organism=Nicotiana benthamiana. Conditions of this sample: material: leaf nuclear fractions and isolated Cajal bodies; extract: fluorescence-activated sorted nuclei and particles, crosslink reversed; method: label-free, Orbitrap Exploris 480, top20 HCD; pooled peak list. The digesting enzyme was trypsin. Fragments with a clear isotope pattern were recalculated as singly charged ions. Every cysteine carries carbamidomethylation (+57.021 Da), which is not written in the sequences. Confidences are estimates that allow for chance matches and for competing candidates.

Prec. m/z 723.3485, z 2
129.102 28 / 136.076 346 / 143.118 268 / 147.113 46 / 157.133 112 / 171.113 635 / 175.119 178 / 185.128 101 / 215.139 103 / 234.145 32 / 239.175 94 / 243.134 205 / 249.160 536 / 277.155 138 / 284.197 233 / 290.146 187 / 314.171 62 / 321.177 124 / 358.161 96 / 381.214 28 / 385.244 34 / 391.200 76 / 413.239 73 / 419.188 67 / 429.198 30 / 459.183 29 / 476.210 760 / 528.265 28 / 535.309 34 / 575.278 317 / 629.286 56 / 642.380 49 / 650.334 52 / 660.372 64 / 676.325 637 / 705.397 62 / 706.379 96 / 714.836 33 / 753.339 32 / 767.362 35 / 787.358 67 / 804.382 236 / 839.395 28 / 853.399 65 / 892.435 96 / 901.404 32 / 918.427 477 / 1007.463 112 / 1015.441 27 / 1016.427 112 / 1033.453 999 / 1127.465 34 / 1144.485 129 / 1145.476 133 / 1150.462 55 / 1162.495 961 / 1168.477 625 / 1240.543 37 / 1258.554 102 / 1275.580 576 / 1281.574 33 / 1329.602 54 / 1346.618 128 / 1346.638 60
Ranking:
1. VALEDNQTVGEDR, confident
Mods: none; Chemical formula: C58H96N18O25; Calculated monoisotopic mass: 1444.6794 Da; Error: +2.1 ppm; Share of listed intensity explained: 74%; Backbone bonds with an ion: 12 of 12; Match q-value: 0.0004; Order not shown by the fragments: none
Fragment annotation:
143.118: a2
157.133: internal AL-CO
171.113: b2
175.119: y1
185.128: internal AL
215.139: internal LE-CO
243.134: internal LE
284.197: b3
290.146: y2
314.171: internal ALE
358.161: internal LED
385.244: a4
413.239: b4
419.188: y3
429.198: internal ALED
459.183: y4-NH3
476.210: y4
528.265: b5
575.278: y5
629.286: y11-H2O^2
676.325: y6
714.836: parent-NH3^2
753.339: b7-NH3
787.358: y7-NH3
804.382: y7
853.399: b8-H2O
901.404: y8-NH3
918.427: y8
1015.441: y9-H2O
1016.427: y9-NH3
1033.453: y9
1144.485: y10-H2O
1145.476: y10-NH3
1162.495: y10
1258.554: y11-NH3
1275.580: y11
1329.602: y12-NH3
1346.618: y12